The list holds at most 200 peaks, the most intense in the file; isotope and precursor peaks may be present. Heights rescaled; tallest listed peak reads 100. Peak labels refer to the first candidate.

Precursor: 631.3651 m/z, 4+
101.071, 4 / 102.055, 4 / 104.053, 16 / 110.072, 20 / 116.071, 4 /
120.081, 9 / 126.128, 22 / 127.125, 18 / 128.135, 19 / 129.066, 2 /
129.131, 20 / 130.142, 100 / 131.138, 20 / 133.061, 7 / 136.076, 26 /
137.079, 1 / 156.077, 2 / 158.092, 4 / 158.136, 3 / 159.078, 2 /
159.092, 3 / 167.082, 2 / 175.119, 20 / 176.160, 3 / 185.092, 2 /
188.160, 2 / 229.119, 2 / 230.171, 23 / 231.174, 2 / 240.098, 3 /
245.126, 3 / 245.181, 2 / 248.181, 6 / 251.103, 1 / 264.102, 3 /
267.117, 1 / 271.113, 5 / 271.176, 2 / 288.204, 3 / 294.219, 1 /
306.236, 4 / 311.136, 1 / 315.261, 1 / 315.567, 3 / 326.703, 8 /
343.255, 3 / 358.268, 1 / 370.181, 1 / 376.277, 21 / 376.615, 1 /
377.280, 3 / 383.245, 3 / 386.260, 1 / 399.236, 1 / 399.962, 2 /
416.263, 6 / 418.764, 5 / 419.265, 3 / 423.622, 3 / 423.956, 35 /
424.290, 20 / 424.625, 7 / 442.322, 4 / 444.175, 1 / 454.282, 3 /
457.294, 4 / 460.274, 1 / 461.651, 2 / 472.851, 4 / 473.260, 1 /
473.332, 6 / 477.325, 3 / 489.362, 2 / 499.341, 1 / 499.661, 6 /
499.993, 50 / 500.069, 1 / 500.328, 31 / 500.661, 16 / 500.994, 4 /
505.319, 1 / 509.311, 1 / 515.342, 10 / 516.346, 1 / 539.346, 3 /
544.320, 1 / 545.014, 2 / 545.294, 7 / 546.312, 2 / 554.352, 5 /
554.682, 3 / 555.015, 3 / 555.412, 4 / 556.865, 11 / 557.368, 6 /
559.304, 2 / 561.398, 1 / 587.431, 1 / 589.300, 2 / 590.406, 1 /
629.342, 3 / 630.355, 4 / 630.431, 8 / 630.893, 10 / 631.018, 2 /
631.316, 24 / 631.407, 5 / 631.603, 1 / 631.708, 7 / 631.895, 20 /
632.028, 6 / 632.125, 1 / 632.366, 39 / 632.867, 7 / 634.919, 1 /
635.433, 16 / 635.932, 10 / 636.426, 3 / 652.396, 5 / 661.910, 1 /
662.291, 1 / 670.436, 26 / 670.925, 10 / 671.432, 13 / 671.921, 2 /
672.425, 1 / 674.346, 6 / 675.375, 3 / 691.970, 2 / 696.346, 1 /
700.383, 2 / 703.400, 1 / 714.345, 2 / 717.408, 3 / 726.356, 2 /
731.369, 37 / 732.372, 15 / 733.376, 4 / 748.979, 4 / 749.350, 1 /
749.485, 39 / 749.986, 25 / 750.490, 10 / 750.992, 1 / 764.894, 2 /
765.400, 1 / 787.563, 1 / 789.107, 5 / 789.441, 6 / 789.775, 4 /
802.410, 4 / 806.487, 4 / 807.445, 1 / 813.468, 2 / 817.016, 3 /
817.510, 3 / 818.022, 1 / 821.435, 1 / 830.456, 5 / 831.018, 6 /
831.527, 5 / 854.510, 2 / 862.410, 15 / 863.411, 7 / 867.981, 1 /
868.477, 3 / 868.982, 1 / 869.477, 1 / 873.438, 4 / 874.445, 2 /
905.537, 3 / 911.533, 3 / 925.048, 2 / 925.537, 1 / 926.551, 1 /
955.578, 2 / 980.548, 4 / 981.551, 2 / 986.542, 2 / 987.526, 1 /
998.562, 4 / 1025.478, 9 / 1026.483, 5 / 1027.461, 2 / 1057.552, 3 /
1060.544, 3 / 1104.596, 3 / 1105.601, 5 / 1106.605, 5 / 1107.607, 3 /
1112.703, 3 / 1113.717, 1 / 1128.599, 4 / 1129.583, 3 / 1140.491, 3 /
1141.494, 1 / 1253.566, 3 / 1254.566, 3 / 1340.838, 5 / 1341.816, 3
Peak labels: 175.119 (y1 +R) | 288.204 (y2 +L) | 416.263 (y3 +Q) | 674.346 (y5 +EE) | 731.369 (y6 +G) | 862.410 (y7 +M) | 1025.478 (y8 +Y) | 1140.491 (y9 +D) | 587.431 (b1 +(+229.16)-K(+229.16)) | 294.219 (b1 2+) | 472.851 (b2 2+ +K(+229.16)) | 315.567 (b2 3+) | 635.433 (b5 2+ +PLD) | 423.956 (b5 3+) | 691.970 (b6 2+ +I) | 461.651 (b6 3+) | 749.485 (b7 2+ +D) | 499.993 (b7 3+) | 831.018 (b8 2+ +Y) | 554.352 (b8 3+) | 925.048 (b10 2+ +MG) | 158.092 (y1-NH3) | 271.176 (y2-NH3) | 399.236 (y3-NH3) | 714.345 (y6-NH3) | 229.119 (int(LD)) | 444.175 (int(GEEQ)) | 101.071 (Imm-Q) | 102.055 (Imm-E) | 104.053 (Imm-M) | 136.076 (Imm-Y) | 230.171 (cleaved tag) | 126.128 (tag reporter) | 127.125 (tag reporter) | 128.135 (tag reporter) | 129.131 (tag reporter) | 130.142 (tag reporter) | 131.138 (tag reporter) | 137.079 (Imm-Y iso1) | 231.174 (cleaved tag iso1) | 424.290 (b5 3+ iso1) | 424.625 (b5 3+ iso2) | 500.328 (b7 3+ iso1) | 500.661 (b7 3+ iso2) | 500.994 (b7 3+ iso3) | 554.682 (b8 3+ iso1) | 555.015 (b8 3+ iso2) | 635.932 (b5 2+ iso1) | 732.372 (y6 iso1) | 733.376 (y6 iso2) | 749.986 (b7 2+ iso1) | 750.490 (b7 2+ iso2) | 750.992 (b7 2+ iso3) | 863.411 (y7 iso1) | 1026.483 (y8 iso1) | 1141.494 (y9 iso1)
Shortlist:
* (+229.16)-K(+229.16)K(+229.16)PLDIDYMGEEQLR | confident
Precursor error: +5.2 ppm
Explained intensity: 55%
Protein's organism: Homo sapiens
Measured neutral mass: 2521.431 Da
Residues whose order the peaks leave open: P3-D5

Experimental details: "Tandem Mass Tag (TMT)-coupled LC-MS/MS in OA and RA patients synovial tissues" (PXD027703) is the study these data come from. Sample species: Homo sapiens. Experimental condition: run type: fraction series; material: synovial tissue; mixed groups: rheumatoid arthritis pools and osteoarthritis pools; extract: high pH reversed-phase peptide fraction. Proteolysis: trypsin. Measured on Q Exactive (HCD).